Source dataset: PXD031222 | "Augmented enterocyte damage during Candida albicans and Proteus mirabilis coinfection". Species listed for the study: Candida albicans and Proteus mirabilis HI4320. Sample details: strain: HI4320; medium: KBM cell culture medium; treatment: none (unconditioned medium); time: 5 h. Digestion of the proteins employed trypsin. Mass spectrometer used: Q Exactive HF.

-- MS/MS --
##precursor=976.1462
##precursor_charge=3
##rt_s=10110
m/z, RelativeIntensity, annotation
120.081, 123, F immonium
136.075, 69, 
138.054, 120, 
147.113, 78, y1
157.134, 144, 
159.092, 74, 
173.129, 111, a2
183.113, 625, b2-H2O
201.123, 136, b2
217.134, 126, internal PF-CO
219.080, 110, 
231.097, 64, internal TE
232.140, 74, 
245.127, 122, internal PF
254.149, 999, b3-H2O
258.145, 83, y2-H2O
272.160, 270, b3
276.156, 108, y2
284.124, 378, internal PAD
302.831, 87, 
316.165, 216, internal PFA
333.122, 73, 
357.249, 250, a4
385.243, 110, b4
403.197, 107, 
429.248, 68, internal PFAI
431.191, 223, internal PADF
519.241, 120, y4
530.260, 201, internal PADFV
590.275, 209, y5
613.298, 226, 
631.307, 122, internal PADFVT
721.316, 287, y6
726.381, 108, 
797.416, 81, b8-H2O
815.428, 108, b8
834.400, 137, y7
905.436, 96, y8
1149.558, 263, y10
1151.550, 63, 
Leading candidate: VTAIPADFVTIASTETC(cam)PFAIMANEEK, probability 0.90
Mods: carbamidomethylation on C17 | Elemental formula: C129H204N30O43S2 | Calculated mass: 2925.4140 Da | Precursor mass error: +0.9 ppm | Share of listed intensity explained: 82% | Bonds covered: 12 of 26 | Species: Proteus mirabilis | Measured neutral mass: 2925.417 Da | Residues whose order the peaks leave open: V1-T2, P5-F8, V9-C17, P18-F19, N24-E25